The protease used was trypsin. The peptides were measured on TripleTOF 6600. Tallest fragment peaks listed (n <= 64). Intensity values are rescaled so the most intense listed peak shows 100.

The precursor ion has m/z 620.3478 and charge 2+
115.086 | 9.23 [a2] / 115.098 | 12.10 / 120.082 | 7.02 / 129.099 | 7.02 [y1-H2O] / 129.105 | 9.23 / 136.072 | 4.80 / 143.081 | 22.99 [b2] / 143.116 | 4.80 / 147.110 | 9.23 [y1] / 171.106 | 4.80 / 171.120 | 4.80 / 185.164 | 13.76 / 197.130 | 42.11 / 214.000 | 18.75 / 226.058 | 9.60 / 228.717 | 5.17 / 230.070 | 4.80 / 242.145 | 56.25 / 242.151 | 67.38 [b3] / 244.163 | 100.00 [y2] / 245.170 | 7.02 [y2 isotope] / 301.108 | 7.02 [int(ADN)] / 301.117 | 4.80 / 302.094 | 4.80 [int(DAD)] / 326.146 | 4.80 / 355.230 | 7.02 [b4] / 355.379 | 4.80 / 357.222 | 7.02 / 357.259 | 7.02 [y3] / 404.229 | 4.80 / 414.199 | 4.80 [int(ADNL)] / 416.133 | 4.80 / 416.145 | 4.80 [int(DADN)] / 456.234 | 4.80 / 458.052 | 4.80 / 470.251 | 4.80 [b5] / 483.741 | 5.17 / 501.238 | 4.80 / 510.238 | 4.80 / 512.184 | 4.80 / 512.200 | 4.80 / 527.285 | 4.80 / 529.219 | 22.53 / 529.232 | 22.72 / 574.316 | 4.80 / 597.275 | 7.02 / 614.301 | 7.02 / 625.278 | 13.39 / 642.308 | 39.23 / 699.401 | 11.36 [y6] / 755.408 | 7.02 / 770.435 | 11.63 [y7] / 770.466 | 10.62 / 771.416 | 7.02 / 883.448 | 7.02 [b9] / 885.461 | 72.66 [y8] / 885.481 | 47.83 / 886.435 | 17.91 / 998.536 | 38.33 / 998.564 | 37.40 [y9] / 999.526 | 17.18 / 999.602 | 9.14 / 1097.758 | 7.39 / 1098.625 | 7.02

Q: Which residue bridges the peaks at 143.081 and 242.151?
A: Taking the difference yields 99.070, in agreement with valine (V), residue mass 99.068.

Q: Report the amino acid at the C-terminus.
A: K, lysine.

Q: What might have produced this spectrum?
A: AAVLDADNLIPK
Match confidence: 0.90

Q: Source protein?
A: Major allergen Pru av 1 (PRUA1_10, A0A438DX05), residues 22 to 33; number of other genes with the same peptide: 1.

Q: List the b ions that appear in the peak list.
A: b2, b3, b4, b5 and b9.